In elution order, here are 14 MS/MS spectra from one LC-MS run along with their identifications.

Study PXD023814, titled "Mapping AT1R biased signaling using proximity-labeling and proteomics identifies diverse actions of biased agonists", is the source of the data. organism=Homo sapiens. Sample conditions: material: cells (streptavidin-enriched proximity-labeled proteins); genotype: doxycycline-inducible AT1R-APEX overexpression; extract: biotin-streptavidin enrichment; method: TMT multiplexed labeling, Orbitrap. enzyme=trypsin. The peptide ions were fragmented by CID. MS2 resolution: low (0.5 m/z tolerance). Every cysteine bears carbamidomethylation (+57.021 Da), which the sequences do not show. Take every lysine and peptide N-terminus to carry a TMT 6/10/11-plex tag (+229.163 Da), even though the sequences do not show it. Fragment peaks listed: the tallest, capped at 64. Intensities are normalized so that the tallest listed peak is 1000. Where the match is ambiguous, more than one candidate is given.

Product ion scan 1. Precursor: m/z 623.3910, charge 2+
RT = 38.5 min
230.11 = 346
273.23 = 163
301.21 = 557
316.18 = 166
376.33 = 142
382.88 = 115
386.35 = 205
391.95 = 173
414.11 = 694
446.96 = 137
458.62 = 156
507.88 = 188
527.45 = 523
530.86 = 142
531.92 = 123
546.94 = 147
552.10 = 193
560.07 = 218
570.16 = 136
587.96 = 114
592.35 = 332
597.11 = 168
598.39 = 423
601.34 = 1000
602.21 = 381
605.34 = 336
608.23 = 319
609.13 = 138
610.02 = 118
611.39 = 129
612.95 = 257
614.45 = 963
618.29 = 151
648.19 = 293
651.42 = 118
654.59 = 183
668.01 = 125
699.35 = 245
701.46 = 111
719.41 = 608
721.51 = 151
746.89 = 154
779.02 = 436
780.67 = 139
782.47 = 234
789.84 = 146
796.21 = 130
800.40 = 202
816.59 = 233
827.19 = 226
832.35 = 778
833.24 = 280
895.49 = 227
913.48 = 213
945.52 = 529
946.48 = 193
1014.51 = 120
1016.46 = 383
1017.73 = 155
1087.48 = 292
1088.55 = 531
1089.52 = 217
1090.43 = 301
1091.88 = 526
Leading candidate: AILATTLTGR
P(correct): 99%
Cleavages seen: 8 of 9; Cleavage: one end was not made by the enzyme
Explained peaks: 273.23 a1 | 301.21 b1 | 386.35 a2 | 414.11 b2 | 527.45 b3 | 598.39 b4 | 614.45 parent-H2O^2 | 648.19 y6 | 699.35 b5 | 719.41 y7 | 782.47 b6-H2O | 800.40 b6 | 832.35 y8 | 833.24 y8 isotope | 895.49 b7-H2O | 913.48 b7 | 945.52 y9 | 946.48 y9 isotope | 1014.51 b8

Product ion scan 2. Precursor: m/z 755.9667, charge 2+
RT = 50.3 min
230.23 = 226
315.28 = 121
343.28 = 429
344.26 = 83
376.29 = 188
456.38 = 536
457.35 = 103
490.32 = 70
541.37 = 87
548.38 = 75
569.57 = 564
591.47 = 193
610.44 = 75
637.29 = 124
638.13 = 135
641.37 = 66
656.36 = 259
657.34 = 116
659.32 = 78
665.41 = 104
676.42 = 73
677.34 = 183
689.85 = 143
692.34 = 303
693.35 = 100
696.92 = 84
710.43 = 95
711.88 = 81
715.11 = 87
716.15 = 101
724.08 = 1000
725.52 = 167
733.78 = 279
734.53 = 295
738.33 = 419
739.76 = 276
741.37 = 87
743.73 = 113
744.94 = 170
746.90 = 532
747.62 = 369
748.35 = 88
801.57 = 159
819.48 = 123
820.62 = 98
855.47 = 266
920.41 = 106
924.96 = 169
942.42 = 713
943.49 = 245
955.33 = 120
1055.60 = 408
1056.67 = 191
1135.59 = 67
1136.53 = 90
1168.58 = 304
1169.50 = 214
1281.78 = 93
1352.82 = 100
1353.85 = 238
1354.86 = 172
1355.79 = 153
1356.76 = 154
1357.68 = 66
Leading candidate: LLISYTTNK
P(correct): 99%
Cleavages seen: 8 of 8; Cleavage: one end was not made by the enzyme
Explained peaks: 315.28 a1 | 343.28 b1 | 376.29 y1 | 456.38 b2 | 457.35 b2 isotope | 490.32 y2 | 541.37 a3 | 569.57 b3 | 591.47 y3 | 656.36 b4 | 657.34 b4 isotope | 692.34 y4 | 693.35 y4 isotope | 746.90 parent-H2O^2 | 801.57 b5-H2O | 819.48 b5 | 855.47 y5 | 920.41 b6 | 942.42 y6 | 943.49 y6 isotope | 1055.60 y7 | 1056.67 y7 isotope | 1135.59 b8 | 1168.58 y8 | 1169.50 y8 isotope

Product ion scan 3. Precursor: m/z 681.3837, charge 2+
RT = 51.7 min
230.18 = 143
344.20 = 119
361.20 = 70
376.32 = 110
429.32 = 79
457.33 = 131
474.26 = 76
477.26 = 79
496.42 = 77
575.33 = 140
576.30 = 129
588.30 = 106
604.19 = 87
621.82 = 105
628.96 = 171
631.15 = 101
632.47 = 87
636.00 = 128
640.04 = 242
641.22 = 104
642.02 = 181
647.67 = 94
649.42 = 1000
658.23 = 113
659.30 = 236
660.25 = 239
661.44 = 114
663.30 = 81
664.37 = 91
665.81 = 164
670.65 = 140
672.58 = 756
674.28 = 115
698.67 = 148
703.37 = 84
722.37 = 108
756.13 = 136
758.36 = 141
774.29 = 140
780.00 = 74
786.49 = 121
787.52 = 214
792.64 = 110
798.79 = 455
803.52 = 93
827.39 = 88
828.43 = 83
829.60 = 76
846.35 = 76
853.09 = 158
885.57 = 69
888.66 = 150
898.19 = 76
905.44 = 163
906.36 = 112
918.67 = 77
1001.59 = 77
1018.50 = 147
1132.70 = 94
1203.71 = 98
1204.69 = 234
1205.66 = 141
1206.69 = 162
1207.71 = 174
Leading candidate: NLMAVCVLGR
P(correct): 99%
Cleavages seen: 5 of 9; Cleavage: one end was not made by the enzyme
Explained peaks: 344.20 b1 | 429.32 a2 | 457.33 b2 | 588.30 b3 | 604.19 y5 | 659.30 b4 | 672.58 parent-H2O^2 | 703.37 y6 | 758.36 b5 | 774.29 y7 | 905.44 y8 | 906.36 y8 isotope | 1001.59 y9-NH3 | 1018.50 y9

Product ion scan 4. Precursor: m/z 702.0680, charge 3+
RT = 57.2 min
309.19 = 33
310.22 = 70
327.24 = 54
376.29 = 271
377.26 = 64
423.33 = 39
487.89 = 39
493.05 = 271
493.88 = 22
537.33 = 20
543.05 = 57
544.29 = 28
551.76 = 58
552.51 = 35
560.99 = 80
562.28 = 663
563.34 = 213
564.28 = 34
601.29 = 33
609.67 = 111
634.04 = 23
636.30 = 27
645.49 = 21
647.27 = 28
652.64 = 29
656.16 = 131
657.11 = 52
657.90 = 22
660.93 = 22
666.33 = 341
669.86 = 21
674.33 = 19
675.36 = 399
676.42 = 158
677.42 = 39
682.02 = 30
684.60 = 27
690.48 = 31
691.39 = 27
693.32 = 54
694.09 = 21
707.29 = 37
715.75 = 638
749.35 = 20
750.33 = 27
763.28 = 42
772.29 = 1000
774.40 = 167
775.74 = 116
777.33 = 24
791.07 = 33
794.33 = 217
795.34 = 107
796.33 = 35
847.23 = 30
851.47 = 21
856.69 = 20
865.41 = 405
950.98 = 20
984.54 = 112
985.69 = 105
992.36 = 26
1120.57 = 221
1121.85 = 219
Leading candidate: QM(ox)TSTPTQPIVIWK
P(correct): 99%
Cleavages seen: 9 of 13; Cleavage: one end was not made by the enzyme
Explained peaks: 376.29 y1 | 377.26 y1 isotope | 493.05 y6^2 | 560.99 b8^2 | 562.28 y2 | 563.34 y2 isotope | 609.67 b9^2 | 656.16 y9^2 | 666.33 b10^2 | 675.36 y3 | 676.42 y3 isotope | 693.32 b4 | 715.75 b11^2 | 772.29 b12^2 | 774.40 y4 | 777.33 b5-NH3 | 794.33 b5 | 795.34 b5 isotope | 865.41 b13^2 | 984.54 y6 | 992.36 b7 | 1120.57 b8

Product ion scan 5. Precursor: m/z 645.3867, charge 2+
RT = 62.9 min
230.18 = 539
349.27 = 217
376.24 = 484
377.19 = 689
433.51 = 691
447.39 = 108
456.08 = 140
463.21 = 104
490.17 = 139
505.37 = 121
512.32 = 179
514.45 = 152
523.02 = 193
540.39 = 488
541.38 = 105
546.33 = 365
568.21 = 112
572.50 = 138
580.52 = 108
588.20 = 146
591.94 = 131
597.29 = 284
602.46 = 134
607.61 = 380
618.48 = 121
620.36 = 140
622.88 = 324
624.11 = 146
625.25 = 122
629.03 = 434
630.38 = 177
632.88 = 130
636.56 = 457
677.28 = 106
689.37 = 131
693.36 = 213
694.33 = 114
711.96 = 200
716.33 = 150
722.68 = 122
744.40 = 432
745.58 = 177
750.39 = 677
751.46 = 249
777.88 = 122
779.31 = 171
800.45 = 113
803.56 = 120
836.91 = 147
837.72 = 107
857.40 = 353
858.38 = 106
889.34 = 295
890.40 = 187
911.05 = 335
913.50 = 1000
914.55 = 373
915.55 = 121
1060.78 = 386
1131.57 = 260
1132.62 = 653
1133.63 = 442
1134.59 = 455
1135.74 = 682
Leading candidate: FYGFLGK
P(correct): 99%
Cleavages seen: 6 of 6; Cleavage: one end was not made by the enzyme
Explained peaks: 349.27 a1 | 376.24 y1 | 377.19 b1 | 512.32 a2 | 540.39 b2 | 541.38 b2 isotope | 546.33 y3 | 597.29 b3 | 636.56 parent-H2O^2 | 693.36 y4 | 694.33 y4 isotope | 716.33 a4 | 744.40 b4 | 745.58 b4 isotope | 750.39 y5 | 751.46 y5 isotope | 857.40 b5 | 858.38 b5 isotope | 913.50 y6

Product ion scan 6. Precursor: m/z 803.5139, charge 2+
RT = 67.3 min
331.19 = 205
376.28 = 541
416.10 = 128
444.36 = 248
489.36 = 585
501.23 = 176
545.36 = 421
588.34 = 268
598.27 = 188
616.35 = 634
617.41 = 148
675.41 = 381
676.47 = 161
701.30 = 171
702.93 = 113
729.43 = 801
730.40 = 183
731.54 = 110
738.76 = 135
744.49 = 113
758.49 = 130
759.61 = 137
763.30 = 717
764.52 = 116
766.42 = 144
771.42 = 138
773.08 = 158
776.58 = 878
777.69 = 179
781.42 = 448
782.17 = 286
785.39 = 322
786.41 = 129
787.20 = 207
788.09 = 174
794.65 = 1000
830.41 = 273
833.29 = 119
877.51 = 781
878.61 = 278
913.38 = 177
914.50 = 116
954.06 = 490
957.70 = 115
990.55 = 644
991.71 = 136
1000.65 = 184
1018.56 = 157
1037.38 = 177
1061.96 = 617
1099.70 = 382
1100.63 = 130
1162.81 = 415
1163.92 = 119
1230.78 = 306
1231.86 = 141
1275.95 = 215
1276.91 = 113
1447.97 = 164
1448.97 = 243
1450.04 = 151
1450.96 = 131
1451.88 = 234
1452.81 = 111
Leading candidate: TLTALTTSVLK
P(correct): 99%
Cleavages seen: 10 of 10; Cleavage: one end was not made by the enzyme
Explained peaks: 331.19 b1 | 376.28 y1 | 444.36 b2 | 489.36 y2 | 545.36 b3 | 588.34 y3 | 616.35 b4 | 617.41 b4 isotope | 675.41 y4 | 676.47 y4 isotope | 729.43 b5 | 730.40 b5 isotope | 758.49 y5-H2O | 776.58 y5 | 777.69 y5 isotope | 794.65 parent-H2O^2 | 830.41 b6 | 877.51 y6 | 878.61 y6 isotope | 990.55 y7 | 991.71 y7 isotope | 1000.65 b8-H2O | 1018.56 b8 | 1099.70 b9-H2O | 1100.63 b9-H2O isotope | 1162.81 y9 | 1163.92 y9 isotope | 1230.78 b10 | 1231.86 b10 isotope | 1275.95 y10 | 1276.91 y10 isotope

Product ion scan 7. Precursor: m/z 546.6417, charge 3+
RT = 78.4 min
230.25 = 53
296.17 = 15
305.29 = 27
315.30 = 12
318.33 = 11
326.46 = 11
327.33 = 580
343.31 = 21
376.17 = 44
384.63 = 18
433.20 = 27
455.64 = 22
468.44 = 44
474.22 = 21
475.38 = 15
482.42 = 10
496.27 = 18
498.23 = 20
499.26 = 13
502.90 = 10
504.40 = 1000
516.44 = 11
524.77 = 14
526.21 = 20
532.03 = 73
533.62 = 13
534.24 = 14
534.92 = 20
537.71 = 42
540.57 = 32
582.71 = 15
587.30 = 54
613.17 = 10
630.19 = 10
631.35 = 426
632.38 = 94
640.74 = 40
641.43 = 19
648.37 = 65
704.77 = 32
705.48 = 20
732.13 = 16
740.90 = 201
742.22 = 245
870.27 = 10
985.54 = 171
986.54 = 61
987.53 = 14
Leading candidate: IMLPWDPTGK with a sodium ion in place of a proton (+21.982 Da); the site is not settled
P(correct): 90%
Explained peaks: 343.31 b1 | 376.17 y1 | 433.20 y2 | 474.22 b2 | 504.40 b6^2 | 540.57 parent-H2O^3 | 587.30 b3 | 631.35 y4 | 632.38 y4 isotope | 648.37 y9^2

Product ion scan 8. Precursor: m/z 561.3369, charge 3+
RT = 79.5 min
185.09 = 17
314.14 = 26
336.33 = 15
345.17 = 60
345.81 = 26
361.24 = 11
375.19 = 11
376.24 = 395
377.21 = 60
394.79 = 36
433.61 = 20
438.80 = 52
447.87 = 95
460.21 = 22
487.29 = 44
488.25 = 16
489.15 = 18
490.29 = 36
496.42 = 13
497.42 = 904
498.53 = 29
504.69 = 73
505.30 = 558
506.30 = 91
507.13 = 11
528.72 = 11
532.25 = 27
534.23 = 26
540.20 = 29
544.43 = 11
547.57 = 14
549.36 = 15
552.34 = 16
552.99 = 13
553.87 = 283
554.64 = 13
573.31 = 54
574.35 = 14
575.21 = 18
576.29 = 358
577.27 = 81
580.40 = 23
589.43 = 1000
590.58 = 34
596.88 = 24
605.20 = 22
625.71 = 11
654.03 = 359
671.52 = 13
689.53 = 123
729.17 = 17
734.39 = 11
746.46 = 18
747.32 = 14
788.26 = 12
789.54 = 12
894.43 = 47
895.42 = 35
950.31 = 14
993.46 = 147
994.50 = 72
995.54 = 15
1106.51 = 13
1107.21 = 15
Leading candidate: MVLSSFVLAEK
P(correct): 99%
Cleavages seen: 7 of 10; Cleavage: one end was not made by the enzyme
Explained peaks: 345.17 y4^2 | 376.24 y1 | 377.21 y1 isotope | 394.79 y5^2 | 438.80 b6-H2O^2 | 447.87 b6^2 | 460.21 b2 | 487.29 y2-H2O | 488.25 y2-H2O isotope | 497.42 b7^2 | 505.30 y2 | 506.30 y2 isotope | 553.87 b8^2 | 573.31 b3 | 574.35 b3 isotope | 576.29 y3 | 577.27 y3 isotope | 580.40 b9-H2O^2 | 589.43 b9^2 | 654.03 b10^2 | 689.53 y4 | 894.43 b6 | 993.46 b7 | 994.50 b7 isotope

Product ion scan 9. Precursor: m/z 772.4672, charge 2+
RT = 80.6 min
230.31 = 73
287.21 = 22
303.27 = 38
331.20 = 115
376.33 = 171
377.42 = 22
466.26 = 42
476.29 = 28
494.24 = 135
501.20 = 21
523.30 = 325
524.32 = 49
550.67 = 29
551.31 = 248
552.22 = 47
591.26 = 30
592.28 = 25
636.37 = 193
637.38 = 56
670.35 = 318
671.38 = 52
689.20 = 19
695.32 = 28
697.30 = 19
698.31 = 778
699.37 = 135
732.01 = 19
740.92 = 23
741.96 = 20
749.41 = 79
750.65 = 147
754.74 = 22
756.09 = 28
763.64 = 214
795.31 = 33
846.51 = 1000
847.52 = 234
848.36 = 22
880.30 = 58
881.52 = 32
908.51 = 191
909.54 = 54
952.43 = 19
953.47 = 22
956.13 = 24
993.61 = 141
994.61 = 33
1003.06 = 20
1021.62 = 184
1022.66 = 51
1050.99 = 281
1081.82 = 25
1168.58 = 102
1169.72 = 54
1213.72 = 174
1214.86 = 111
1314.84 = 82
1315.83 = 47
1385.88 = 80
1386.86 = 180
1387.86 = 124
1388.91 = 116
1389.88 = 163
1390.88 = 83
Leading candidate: TYGFPIIFK
P(correct): 99%
Cleavages seen: 8 of 8; Cleavage: one end was not made by the enzyme
Explained peaks: 303.27 a1 | 331.20 b1 | 376.33 y1 | 377.42 y1 isotope | 466.26 a2 | 476.29 b2-H2O | 494.24 b2 | 523.30 y2 or a3 | 551.31 b3 | 552.22 b3 isotope | 636.37 y3 | 637.38 y3 isotope | 670.35 a4 | 698.31 b4 | 699.37 b4 isotope | 749.41 y4 | 763.64 parent-H2O^2 | 795.31 b5 | 846.51 y5 | 847.52 y5 isotope | 908.51 b6 | 909.54 b6 isotope | 993.61 y6 | 994.61 y6 isotope | 1021.62 b7 | 1022.66 b7 isotope | 1168.58 b8 | 1169.72 b8 isotope | 1213.72 y8 | 1214.86 y8 isotope

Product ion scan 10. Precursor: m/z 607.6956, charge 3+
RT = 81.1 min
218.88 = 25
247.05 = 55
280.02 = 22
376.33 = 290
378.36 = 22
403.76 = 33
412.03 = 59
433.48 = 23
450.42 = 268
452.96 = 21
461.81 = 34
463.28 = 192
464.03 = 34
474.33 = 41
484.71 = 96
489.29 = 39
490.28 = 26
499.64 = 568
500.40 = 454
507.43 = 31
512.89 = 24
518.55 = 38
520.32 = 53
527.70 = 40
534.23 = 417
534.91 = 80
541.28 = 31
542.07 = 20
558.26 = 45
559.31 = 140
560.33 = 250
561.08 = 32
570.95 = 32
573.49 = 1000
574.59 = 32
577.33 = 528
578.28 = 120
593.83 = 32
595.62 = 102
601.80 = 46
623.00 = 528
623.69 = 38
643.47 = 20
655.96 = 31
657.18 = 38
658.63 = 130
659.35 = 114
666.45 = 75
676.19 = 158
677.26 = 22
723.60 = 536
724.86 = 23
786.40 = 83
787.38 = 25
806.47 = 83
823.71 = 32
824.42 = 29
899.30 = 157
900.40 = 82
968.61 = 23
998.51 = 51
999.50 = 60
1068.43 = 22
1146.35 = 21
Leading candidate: CVSPLLVFVNSK
P(correct): 99%
Cleavages seen: 8 of 11; Cleavage: one end was not made by the enzyme
Explained peaks: 376.33 y1 | 450.42 b6^2 | 461.81 y6^2 | 463.28 y2 | 489.29 b2 | 499.64 b7^2 | 558.26 b3-H2O | 559.31 y3-H2O | 560.33 y3-NH3 | 573.49 b8^2 | 577.33 y3 | 578.28 y3 isotope | 623.00 b9^2 | 659.35 y4-NH3 | 676.19 y4 | 677.26 y4 isotope | 723.60 b11^2 | 786.40 b5 | 787.38 b5 isotope | 806.47 y5-NH3 | 998.51 b7

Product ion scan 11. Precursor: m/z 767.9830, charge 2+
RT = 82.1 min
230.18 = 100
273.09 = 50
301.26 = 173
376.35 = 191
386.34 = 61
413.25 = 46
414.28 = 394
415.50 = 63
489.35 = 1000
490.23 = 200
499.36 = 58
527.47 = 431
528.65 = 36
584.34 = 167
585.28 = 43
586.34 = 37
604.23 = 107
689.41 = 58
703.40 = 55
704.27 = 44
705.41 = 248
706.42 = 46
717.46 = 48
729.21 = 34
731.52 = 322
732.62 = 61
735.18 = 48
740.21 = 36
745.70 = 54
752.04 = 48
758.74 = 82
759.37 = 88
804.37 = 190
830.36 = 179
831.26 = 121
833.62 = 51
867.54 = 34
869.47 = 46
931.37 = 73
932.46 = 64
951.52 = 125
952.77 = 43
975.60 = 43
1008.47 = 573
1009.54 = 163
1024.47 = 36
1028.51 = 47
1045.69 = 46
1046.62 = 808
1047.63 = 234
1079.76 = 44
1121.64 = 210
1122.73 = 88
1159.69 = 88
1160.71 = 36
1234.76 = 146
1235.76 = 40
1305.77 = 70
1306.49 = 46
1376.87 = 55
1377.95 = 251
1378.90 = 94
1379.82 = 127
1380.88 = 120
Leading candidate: ALLGFVTDLK
P(correct): 99%
Cleavages seen: 9 of 9; Cleavage: one end was not made by the enzyme
Explained peaks: 273.09 a1 | 301.26 b1 | 376.35 y1 | 386.34 a2 | 414.28 b2 | 489.35 y2 | 490.23 y2 isotope | 499.36 a3 | 527.47 b3 | 528.65 b3 isotope | 584.34 b4 | 585.28 b4 isotope | 604.23 y3 | 703.40 a5 | 705.41 y4 | 706.42 y4 isotope | 731.52 b5 | 732.62 b5 isotope | 758.74 parent-H2O^2 | 804.37 y5 | 830.36 b6 | 831.26 b6 isotope | 931.37 b7 | 951.52 y6 | 1008.47 y7 | 1009.54 y7 isotope | 1028.51 b8-H2O | 1046.62 b8 | 1047.63 b8 isotope | 1121.64 y8 | 1122.73 y8 isotope | 1159.69 b9 | 1160.71 b9 isotope | 1234.76 y9 | 1235.76 y9 isotope

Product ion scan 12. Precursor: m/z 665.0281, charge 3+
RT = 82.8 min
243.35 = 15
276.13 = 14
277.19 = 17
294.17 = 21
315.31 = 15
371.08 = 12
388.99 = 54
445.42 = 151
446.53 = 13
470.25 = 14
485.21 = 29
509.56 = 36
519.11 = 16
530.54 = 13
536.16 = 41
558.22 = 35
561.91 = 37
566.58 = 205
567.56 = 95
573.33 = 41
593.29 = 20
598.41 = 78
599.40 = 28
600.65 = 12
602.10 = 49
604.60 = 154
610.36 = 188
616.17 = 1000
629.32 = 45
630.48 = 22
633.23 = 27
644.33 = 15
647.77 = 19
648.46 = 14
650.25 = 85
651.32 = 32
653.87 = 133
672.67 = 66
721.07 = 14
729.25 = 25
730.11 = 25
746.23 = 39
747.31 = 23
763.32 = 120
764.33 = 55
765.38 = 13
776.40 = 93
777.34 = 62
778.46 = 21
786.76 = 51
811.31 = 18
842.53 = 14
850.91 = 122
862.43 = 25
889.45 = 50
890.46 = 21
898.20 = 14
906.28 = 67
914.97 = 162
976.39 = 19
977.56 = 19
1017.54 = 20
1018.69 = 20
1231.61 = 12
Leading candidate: TNIAFLQNVLNNQQF
P(correct): 99%
Cleavages seen: 11 of 14; Cleavage: one end was not made by the enzyme
Explained peaks: 294.17 y2 | 445.42 b6^2 | 536.16 y4 | 558.22 b3 | 566.58 b8^2 | 616.17 b9^2 | 629.32 b4 | 630.48 b4 isotope | 633.23 y5-NH3 | 650.25 y5 | 651.32 y5 isotope | 746.23 y6-NH3 | 747.31 y6-NH3 isotope | 763.32 y6 | 764.33 y6 isotope | 776.40 b5 | 850.91 b13^2 | 862.43 y7 | 889.45 b6 | 890.46 b6 isotope | 914.97 b14^2 | 976.39 y8 | 1017.54 b7

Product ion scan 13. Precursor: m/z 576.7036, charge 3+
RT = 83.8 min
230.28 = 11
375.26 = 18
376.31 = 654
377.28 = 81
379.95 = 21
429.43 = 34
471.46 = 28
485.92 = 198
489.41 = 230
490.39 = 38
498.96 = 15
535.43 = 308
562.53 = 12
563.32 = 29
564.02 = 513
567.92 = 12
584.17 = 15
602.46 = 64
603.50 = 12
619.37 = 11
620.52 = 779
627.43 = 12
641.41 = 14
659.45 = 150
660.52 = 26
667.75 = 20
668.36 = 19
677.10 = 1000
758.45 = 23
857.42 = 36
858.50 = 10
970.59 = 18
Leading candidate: CLSPAVIVGLLK
P(correct): 90%
Cleavages seen: 7 of 11; Cleavage: one end was not made by the enzyme
Explained peaks: 376.31 y1 | 377.28 y1 isotope | 429.43 b6^2 | 471.46 y2-H2O | 485.92 b7^2 or y7^2 | 489.41 y2 | 490.39 y2 isotope | 535.43 b8^2 | 564.02 b9^2 | 602.46 y3 | 603.50 y3 isotope | 620.52 b10^2 | 659.45 y4 | 660.52 y4 isotope | 677.10 b11^2 | 758.45 b5 | 857.42 b6 | 858.50 b6 isotope | 970.59 b7

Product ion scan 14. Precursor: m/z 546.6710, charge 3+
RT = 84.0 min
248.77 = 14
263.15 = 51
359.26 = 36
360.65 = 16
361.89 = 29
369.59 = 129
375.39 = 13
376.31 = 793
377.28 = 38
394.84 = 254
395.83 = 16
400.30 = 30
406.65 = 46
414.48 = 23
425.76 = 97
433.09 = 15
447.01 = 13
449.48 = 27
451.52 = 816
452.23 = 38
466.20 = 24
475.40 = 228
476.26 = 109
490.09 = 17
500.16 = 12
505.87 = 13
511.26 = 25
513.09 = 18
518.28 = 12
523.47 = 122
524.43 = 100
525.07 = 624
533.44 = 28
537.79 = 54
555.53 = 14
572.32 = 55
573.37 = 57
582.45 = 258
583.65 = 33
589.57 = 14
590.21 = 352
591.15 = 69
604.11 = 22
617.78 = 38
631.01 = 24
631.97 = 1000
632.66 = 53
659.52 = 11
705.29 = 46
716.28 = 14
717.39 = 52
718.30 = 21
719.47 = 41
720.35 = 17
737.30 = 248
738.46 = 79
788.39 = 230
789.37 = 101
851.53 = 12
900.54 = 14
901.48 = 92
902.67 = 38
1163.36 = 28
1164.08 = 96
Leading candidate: FINLALFDVK
P(correct): 99%
Cleavages seen: 7 of 9; Cleavage: one end was not made by the enzyme
Explained peaks: 369.59 y4^2 | 376.31 y1 | 394.84 b5^2 | 425.76 y5^2 | 451.52 b6^2 | 452.23 y6-H2O^2 | 475.40 y2 | 525.07 b7^2 | 572.32 y3-H2O | 582.45 b8^2 | 590.21 y3 | 591.15 y3 isotope | 604.11 b3 | 631.97 b9^2 | 717.39 b4 | 718.30 b4 isotope | 719.47 y4-H2O | 720.35 y4-H2O isotope | 737.30 y4 | 738.46 y4 isotope | 788.39 b5 | 789.37 b5 isotope | 901.48 b6 | 902.67 b6 isotope